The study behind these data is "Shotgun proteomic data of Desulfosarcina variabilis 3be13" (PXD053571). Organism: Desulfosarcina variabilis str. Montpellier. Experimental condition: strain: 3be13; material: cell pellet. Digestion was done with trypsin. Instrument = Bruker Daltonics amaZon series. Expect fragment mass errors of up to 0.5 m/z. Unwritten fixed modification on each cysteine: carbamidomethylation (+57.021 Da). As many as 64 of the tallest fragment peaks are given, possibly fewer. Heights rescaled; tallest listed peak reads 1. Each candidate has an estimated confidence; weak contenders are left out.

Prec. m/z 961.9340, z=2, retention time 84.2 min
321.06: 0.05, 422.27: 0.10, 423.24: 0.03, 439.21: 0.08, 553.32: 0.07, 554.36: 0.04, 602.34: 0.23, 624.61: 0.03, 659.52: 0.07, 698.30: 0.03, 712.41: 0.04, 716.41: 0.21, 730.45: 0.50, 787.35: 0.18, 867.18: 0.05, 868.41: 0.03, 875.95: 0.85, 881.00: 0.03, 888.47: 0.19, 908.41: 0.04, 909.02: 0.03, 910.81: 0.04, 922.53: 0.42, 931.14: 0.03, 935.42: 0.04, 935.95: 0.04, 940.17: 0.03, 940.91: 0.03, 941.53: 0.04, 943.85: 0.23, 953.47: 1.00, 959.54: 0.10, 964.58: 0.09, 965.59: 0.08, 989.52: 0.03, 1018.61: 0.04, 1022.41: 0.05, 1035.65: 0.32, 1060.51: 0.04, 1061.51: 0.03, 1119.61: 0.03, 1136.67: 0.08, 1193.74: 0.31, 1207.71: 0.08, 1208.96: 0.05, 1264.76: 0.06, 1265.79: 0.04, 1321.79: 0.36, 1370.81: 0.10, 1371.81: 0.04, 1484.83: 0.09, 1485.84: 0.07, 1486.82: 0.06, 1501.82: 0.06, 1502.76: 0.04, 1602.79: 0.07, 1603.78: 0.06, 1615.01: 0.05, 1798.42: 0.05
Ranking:
- ATHEYGAGTATFYMTSSK - 99%
Elemental formula: C84H123N21O29S
Calculated mass: 1921.8516 Da
Mass error: +0.9 ppm
Bonds covered: 13 of 17
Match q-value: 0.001
Protein: AprA (aprA, A6YCU7)
Protein positions: 542-559
Observed mass: 1921.853 Da
Order not shown by the fragments: A1-T2, H3-E4, S16-K18
Explained peaks: y4+ = 422.27, y4+ iso1 = 423.24, b4+ = 439.21, y5+ = 553.32, b5+ = 602.34, b6+ = 659.52, b7-H2O+ = 712.41, y6+ = 716.41, b7+ = 730.45, b8+ = 787.35, y16++ = 875.95, b9+ = 888.47, b10-H2O+ = 941.53, b10+ = 959.54, y8+ = 964.58, y9-NH3+ = 1018.61, y9+ = 1035.65, b11+ = 1060.51, b11+ iso1 = 1061.51, y10-NH3+ = 1119.61, y10+ = 1136.67, y11+ = 1193.74, b12+ = 1207.71, y12+ = 1264.76, y12+ iso1 = 1265.79, y13+ = 1321.79, b13+ = 1370.81, b13+ iso1 = 1371.81, y14+ = 1484.83, y14+ iso1 = 1485.84, b14+ = 1501.82, b14+ iso1 = 1502.76, b15+ = 1602.79, b15+ iso1 = 1603.78